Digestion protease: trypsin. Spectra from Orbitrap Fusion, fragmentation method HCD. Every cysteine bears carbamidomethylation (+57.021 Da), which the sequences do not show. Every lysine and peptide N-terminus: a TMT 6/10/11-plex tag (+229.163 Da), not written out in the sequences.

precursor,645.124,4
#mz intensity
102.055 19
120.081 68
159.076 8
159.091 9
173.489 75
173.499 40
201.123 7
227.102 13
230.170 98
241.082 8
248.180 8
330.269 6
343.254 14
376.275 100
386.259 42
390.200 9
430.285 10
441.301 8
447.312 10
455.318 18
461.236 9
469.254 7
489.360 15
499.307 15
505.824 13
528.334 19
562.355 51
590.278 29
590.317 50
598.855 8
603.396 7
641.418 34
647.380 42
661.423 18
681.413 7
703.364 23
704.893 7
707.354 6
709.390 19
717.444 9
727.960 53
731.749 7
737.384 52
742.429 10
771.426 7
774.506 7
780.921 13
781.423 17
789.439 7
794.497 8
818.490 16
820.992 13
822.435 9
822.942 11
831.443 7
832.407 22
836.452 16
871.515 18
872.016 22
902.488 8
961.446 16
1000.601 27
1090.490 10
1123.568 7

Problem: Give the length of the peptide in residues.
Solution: Its length is 16 residues.

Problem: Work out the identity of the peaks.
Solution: 102.055 E immonium, 120.081 F immonium, 159.076 TG internal, 159.091 W immonium, 201.123 VT internal, 227.102 EP internal, 230.170 tag ion, 343.254 b1, 376.275 y1, 430.285 b2, 455.318 PK internal, 562.355 y2, 590.317 b3, 661.423 y3, 681.413 EPKP internal, 709.390 a4, 727.960 y8++, 737.384 b4, 774.506 y4, 780.921 b10-NH3++, 781.423 b10-NH3++ isotope, 789.439 b10++, 794.497 PKPEI internal, 820.992 y10++, 836.452 b5, 871.515 y11++, 872.016 y11++ isotope, 902.488 b12++, 1000.601 y6, 1123.568 b8

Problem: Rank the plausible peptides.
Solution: LSCFVTGEPKPEIVWK 99%
Apparently also in the isolation window: CAELEEELKTVTNNLK, charge 4, m/z 645.36; its peaks: 461.236 b2, 489.360 y2, 590.278 b3, 703.364 b4, 717.444 y4, 818.490 y5, 832.407 b5, 961.446 b6, 1090.490 b7